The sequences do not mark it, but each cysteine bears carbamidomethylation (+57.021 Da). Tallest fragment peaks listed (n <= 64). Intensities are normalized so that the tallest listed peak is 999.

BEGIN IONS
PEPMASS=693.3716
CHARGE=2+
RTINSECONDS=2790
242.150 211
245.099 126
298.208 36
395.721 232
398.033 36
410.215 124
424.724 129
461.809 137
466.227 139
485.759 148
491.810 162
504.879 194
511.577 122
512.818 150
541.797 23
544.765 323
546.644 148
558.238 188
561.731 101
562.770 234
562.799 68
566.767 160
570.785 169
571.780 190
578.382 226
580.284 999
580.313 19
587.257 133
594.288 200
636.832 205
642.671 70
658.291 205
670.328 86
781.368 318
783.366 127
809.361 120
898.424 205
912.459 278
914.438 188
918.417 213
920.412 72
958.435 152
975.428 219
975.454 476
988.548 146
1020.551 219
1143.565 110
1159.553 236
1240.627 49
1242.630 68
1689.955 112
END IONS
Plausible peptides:
1. IIALGHSGFEVDK (confidence 0.99)
Precursor mass error: -4.6 ppm
Bonds covered: 7 of 12
Species: Bos taurus
Observed mass: 1384.729 Da
Residues the ladder does not order: S7-V11, D12-K13
Peaks accounted for:
298.208	b(3)
544.765	y(10)^2
562.799	b(11)^2
580.284	y(11)^2
636.832	y(12)^2
781.368	y(7)
918.417	y(8)
975.454	y(9)
1159.553	y(11)

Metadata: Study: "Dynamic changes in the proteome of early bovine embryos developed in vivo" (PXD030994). Sample: Bos taurus. Recorded for this sample: strain: Holstein (donor dams); material: pooled embryos; setting: developed in vivo; time: blastocyst. Cleavage enzyme: trypsin. The data come from timsTOF Pro.